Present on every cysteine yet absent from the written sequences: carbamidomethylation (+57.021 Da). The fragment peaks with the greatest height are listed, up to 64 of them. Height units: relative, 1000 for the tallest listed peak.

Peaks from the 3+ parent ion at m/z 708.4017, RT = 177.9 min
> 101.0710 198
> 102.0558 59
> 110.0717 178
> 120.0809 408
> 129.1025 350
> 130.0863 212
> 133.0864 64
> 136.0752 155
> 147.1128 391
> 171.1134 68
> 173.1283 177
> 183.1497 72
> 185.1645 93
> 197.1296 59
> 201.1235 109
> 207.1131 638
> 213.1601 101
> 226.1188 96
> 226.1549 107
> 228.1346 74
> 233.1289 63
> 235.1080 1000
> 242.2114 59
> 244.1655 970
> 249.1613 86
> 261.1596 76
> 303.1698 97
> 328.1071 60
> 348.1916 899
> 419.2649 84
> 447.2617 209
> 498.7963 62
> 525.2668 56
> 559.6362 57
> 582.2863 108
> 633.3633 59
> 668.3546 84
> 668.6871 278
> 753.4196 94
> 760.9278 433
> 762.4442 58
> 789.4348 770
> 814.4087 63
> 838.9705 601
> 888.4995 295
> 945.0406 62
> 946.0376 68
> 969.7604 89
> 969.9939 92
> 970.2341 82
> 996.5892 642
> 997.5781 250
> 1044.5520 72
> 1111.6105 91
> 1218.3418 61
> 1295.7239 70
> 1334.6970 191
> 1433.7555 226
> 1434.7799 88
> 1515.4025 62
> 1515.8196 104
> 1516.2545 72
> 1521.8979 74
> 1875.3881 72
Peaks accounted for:
imm. Q: 101.07
imm. F: 120.08
y1-H2O: 129.10
y1-NH3: 130.09
y1: 147.11
int LV-CO: 185.16
int PV: 197.13
a2: 207.11
int LV: 213.16
int PQ: 226.12
y2-H2O: 226.15
b2: 235.11
y2: 244.17
int FL: 261.16
b3: 348.19
a4: 419.26
b4: 447.26
y9²⁺: 498.80
int PQALD: 525.27
y14²⁺: 760.93
y15²⁺: 789.43
y16²⁺: 838.97
y17²⁺: 888.50
y18²⁺: 945.04
y9: 996.59
y10: 1111.61
y12: 1295.72
Candidate: SFLVVGPQALDPVVRDSVPK
Estimated probability: 0.99
Mods: none
Monoisotopic mass: 2122.1786 Da
Mass error: +2.2 ppm
Backbone bonds with an ion: 10 of 19
From protein: Haloacid dehalogenase-like hydrolase domain-containing protein 3 (HDHD3, Q9BSH5)
Measured neutral mass: 2122.183 Da

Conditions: This sample is of Homo sapiens origin. Conditions of this sample: method: Q Exactive, LC-MS/MS. The experiment used HCD for fragmentation.